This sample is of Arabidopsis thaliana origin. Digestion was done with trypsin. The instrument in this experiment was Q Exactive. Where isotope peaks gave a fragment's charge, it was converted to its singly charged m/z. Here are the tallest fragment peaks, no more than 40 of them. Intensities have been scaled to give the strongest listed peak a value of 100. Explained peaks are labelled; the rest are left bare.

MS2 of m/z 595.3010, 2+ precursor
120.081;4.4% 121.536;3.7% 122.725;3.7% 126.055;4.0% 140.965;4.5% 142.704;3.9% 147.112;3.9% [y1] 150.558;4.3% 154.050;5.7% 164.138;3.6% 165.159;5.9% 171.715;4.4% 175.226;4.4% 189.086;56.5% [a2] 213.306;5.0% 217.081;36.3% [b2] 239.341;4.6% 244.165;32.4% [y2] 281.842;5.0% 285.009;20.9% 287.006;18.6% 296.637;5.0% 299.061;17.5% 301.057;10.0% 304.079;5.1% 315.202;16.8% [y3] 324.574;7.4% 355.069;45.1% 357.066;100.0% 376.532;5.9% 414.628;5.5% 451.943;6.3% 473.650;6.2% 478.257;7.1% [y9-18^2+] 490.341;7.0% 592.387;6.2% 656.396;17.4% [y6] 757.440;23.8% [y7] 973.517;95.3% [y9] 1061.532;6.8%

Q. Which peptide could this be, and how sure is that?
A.
#1 SESETDILAPK 0.99

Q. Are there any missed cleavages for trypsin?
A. Missed cleavages: none.